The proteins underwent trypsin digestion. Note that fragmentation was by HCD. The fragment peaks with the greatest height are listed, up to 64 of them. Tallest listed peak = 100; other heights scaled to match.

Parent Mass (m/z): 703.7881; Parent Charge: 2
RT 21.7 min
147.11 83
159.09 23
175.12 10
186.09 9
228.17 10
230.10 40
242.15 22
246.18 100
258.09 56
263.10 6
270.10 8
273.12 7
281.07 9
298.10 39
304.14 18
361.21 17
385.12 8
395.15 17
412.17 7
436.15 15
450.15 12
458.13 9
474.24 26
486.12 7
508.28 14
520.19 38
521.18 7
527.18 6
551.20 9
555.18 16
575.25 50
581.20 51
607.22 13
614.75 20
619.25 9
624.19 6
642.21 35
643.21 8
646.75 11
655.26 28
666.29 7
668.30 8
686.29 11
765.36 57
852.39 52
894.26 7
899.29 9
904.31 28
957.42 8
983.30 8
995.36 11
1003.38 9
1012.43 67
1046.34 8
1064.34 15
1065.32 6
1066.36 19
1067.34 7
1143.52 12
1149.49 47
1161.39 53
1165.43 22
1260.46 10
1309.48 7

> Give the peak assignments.
246.18 [y2] | 147.11 [y1] | 1012.43 [y8] | 765.36 [y6] | 258.09 [b2] | 1161.39 [b9] | 852.39 [y7] | 581.20 [b9++] | 575.25 [y9++] | 1149.49 [y9] | 230.10 [a2] | 298.10 [internal C[+57.0215]H] | 520.19 [internal PC[+57.0215]FD] | 642.21 [b5] | 655.26 [y10++] | 361.21 [y3] | 555.18 [b4] | 508.28 [y4] | 450.15 [b7++] | 646.75 [y10-NH3++] | 1260.46 [b10] | 228.17 [y2-H2O] | 458.13 [internal C[+57.0215]HC[+57.0215]] | 899.29 [b7] | 270.10 [internal C[+57.0215]H-CO] | 263.10 [internal FD]

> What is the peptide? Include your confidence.
PC[+57.0215]HC[+57.0215]SPC[+57.0215]FDVK 99%

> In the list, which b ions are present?
b2, b4, b5, b7, b9 and b10.

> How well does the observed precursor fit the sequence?
m/z calculated: 703.7861. Resulting error: +2.8 ppm.